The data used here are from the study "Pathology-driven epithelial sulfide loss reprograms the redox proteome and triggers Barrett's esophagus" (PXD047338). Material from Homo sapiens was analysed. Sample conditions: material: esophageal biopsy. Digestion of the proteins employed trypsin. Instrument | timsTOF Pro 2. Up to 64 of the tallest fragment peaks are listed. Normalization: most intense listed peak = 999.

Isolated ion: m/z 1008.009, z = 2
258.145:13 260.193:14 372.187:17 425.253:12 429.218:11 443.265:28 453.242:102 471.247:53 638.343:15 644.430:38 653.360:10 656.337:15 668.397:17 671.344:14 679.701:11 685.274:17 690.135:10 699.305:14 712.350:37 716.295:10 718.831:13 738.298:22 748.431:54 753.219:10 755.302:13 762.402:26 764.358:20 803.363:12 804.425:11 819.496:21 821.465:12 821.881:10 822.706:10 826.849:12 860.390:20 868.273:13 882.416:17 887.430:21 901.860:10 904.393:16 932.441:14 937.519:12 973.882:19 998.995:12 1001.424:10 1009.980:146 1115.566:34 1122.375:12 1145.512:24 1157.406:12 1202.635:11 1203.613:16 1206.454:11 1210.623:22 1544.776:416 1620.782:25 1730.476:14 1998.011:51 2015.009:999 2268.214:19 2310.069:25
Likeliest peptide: GSVGAVPSGTSPGGVATTAAAGSR (90%)
Modifications: none | Calculated mass: 2014.0079 Da | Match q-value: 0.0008 | Species: Homo sapiens | Neutral mass: 2014.003 Da
Assignments:
2015.01 → p
1544.78 → y18
453.24 → b6-H2O
471.25 → b6
712.35 → b9
1115.57 → y13
1210.62 → b15
372.19 → b5
882.42 → b11-H2O
999.00 → p-H2O 2+
1202.64 → y14